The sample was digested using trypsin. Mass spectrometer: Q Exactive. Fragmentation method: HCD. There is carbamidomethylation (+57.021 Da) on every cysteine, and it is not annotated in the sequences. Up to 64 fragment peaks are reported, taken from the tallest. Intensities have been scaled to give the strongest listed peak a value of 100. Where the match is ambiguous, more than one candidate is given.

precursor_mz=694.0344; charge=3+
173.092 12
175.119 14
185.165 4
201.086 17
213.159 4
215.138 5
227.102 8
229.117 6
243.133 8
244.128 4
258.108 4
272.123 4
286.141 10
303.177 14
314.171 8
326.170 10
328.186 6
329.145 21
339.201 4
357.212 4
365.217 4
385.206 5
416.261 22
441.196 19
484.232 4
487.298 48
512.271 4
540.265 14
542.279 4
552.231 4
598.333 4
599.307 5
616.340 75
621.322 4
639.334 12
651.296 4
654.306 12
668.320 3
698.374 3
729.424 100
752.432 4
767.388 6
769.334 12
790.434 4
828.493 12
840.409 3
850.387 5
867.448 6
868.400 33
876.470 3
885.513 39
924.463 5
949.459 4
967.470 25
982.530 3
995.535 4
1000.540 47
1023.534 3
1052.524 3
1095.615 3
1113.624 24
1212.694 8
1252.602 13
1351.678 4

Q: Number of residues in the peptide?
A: Residue count: 19.

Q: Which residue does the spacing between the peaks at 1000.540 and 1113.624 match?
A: Spacing 113.084 -> leucine or isoleucine (L/I), residue mass 113.084.

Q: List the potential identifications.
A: AEQPEVDVVLDGVLEAIQR - high

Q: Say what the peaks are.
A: [(175.119, "y1+"), (303.177, "y2+"), (416.261, "y3+"), (487.298, "y4+"), (616.340, "y5+"), (729.424, "y6+"), (365.217, "y6++"), (828.493, "y7+"), (885.513, "y8+"), (1000.540, "y9+"), (1113.624, "y10+"), (1212.694, "y11+"), (201.086, "b2+"), (329.145, "b3+"), (654.306, "b6+"), (769.334, "b7+"), (868.400, "b8+"), (967.470, "b9+"), (1252.602, "b12+"), (1351.678, "b13+"), (598.333, "y5-H2O+"), (599.307, "y5-NH3+"), (982.530, "y9-H2O+"), (1095.615, "y10-H2O+"), (850.387, "b8-H2O+"), (949.459, "b9-H2O+"), (173.092, "a2+"), (840.409, "a8+"), (185.165, "int(VL-CO)"), (213.159, "int(VL)"), (215.138, "int(LE-CO)"), (227.102, "int(PE)"), (229.117, "int(EV)"), (243.133, "int(LE)"), (258.108, "int(EQ)"), (272.123, "int(DGV)"), (286.141, "int(LDG)"), (314.171, "int(VDV)"), (326.170, "int(PEV)"), (328.186, "int(VLD)"), (385.206, "int(VLDG)"), (441.196, "int(PEVD)"), (540.265, "int(PEVDV)"), (639.334, "int(PEVDVV)")]

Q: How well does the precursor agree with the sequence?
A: Computed m/z 694.0355, giving -1.6 ppm error.